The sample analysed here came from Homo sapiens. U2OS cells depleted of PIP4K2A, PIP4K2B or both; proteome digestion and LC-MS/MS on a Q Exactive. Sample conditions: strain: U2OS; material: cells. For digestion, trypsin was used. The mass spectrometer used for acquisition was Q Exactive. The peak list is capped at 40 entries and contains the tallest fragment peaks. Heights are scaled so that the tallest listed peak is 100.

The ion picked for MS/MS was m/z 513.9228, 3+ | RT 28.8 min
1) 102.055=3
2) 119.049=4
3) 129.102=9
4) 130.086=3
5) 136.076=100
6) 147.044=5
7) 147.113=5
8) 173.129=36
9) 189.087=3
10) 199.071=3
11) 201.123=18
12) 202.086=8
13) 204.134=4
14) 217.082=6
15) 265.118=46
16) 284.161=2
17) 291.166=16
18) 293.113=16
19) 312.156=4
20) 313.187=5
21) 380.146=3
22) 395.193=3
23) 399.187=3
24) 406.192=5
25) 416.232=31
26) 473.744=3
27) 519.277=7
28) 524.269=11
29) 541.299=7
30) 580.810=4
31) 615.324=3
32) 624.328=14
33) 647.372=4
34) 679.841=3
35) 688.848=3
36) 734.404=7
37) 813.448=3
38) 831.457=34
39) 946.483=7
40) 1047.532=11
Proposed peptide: YESLTDPSKLDSGK
P(correct): 99%
Modified residues: none; Elemental formula: C66H106N16O26; Mass error: +0.1 ppm; Explained intensity: 94%; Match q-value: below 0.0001; Measured neutral mass: 1538.747 Da; Stretches of unproven order: none
Annotated peaks:
147.113	y1
204.134	y2
291.166	y3
406.192	y4
519.277	y5
647.372	y6
734.404	y7
831.457	y8
416.232	y8^2
946.483	y9
473.744	y9^2
1047.532	y10
524.269	y10^2
580.810	y11^2
624.328	y12^2
688.848	y13^2
293.113	b2
380.146	b3
129.102	y1-18
130.086	y1-17
813.448	y8-18
615.324	y12-18^2
679.841	y13-18^2
265.118	a2
173.129	SL-28 internal
189.087	ES-28 internal
199.071	ES-18 internal
201.123	SL internal
217.082	ES internal
313.187	PSK internal
541.299	PSKLD internal
102.055	imm E
136.076	imm Y